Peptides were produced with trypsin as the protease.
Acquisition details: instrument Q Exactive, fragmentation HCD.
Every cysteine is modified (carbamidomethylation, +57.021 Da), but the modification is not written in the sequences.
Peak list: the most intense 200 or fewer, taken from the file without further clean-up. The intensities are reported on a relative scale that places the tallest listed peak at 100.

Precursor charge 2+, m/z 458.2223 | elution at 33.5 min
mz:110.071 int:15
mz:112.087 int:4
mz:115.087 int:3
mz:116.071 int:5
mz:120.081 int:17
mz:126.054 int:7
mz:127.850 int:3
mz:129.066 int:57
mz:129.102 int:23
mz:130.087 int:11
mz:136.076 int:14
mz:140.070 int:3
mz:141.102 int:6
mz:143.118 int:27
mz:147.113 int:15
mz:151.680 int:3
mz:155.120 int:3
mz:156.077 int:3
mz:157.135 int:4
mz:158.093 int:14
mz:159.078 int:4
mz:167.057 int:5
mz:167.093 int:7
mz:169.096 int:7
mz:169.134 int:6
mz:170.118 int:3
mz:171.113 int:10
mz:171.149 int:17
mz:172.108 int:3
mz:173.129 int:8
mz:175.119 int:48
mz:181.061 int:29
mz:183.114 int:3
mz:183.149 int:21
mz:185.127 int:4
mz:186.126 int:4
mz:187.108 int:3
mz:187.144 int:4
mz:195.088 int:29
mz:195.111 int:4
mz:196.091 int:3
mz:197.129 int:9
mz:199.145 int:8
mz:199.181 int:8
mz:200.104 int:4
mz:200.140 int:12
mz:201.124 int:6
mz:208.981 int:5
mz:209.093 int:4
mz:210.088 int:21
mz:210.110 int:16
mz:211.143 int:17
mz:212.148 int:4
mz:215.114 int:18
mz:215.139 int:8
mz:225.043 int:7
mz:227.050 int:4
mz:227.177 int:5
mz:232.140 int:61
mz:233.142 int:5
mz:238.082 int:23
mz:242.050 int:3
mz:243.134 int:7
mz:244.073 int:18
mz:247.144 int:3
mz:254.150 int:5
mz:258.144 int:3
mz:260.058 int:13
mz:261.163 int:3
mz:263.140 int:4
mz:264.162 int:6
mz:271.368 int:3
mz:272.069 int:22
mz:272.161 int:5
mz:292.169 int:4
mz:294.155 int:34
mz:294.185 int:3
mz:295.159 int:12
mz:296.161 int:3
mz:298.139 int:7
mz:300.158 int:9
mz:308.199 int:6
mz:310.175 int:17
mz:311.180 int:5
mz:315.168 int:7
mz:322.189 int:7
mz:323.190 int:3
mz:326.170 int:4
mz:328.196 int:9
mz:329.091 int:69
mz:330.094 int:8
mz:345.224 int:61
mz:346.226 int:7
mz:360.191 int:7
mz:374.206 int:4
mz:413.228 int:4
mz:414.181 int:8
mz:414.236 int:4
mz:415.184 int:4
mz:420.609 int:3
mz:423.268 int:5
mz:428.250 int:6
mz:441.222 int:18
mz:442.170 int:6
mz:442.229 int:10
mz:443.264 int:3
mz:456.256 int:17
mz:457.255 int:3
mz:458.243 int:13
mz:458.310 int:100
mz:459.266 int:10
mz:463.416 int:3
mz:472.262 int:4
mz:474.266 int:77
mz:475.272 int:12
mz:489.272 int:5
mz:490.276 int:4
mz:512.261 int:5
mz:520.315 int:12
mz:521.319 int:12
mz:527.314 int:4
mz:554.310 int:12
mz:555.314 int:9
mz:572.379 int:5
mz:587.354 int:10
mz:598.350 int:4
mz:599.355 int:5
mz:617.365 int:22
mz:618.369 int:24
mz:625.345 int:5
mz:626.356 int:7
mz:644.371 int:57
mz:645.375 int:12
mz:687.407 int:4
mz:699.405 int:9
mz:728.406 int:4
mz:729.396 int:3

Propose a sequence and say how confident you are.
[Gln->pyro-Glu]-QCGLEIGR
Certainty: confident

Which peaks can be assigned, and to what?
112.087 [Imm-R-NH3] | 158.093 [y(1)-NH3] | 175.119 [y(1)] | 215.114 [y(2)-NH3] | 232.140 [y(2)] | 233.142 [y(2) isotope] | 244.073 [a(2)] | 272.069 [b(2)] | 328.196 [y(3)-NH3] | 329.091 [b(3)] | 330.094 [b(3) isotope] | 345.224 [y(3)] | 346.226 [y(3) isotope] | 414.181 [a(4)] | 415.184 [a(4) isotope] | 442.170 [b(4)] | 456.256 [y(4)-H2O] | 457.255 [y(4)-H2O isotope] | 474.266 [y(4)] | 475.272 [y(4) isotope] | 587.354 [y(5)] | 626.356 [y(6)-H2O] | 644.371 [y(6)] | 645.375 [y(6) isotope]